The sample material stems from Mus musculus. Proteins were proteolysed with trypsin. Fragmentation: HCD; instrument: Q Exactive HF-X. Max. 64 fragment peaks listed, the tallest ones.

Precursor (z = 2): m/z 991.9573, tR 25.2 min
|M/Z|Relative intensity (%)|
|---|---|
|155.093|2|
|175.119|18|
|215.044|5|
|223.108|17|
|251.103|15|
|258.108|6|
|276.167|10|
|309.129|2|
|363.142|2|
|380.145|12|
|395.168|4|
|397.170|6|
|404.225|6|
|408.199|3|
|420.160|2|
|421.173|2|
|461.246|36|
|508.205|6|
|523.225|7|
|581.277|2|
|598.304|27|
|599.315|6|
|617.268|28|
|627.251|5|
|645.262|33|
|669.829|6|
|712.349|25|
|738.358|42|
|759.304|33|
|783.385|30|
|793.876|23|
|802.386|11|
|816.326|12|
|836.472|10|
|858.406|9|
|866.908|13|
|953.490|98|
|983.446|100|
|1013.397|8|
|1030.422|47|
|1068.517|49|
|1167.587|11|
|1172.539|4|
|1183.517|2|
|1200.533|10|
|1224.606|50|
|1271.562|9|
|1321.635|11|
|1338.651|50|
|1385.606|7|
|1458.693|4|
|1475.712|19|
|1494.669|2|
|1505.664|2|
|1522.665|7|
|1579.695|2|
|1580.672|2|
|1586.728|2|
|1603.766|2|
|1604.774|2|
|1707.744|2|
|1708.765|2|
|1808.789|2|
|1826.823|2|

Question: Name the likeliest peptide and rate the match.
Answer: SYEQHNGVDGLANHGQTR
P(correct): 99%

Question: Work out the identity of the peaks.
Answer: 983.446 -> prec-NH3++; 953.490 -> y9; 1338.651 -> y13; 1224.606 -> y12; 1068.517 -> y10; 1030.422 -> b9; 738.358 -> y14++; 461.246 -> y4; 645.262 -> b5; 759.304 -> b6; 783.385 -> y7; 617.268 -> a5; 598.304 -> y5; 712.349 -> y6; 793.876 -> y15-NH3++; 1475.712 -> y14; 175.119 -> y1; 223.108 -> a2; 251.103 -> b2; 866.908 -> y16++; 380.145 -> b3; 816.326 -> b7; 802.386 -> y15++; 1167.587 -> y11; 1321.635 -> y13-NH3; 276.167 -> y2; 1200.533 -> b11; 1271.562 -> b12; 1013.397 -> b9-NH3; 1385.606 -> b13; 1522.665 -> b14; 258.108 -> internal-EQ; 508.205 -> b4; 404.225 -> y3; 669.829 -> y13++; 627.251 -> b5-H2O; 1172.539 -> a11; 1458.693 -> y14-NH3; 395.168 -> internal-EQH; 408.199 -> internal-HNGV; 1808.789 -> b17; 581.277 -> y5-NH3; 1579.695 -> b15; 421.173 -> internal-YEQ; 1604.774 -> y15 isotope; 1494.669 -> a14; 309.129 -> internal-HNG; 1586.728 -> y15-NH3; 1603.766 -> y15; 1707.744 -> b16

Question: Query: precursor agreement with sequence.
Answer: m/z calculated: 991.9568. Resulting error: +0.5 ppm.

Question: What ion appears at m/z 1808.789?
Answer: The ion at m/z 1808.789 is b17, corresponding to the first 17 residues (SYEQHNGVDGLANHGQT), charge 1+.

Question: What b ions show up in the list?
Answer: b2, b3, b4, b5, b6, b7, b9, b11, b12, b13, b14, b15, b16 and b17.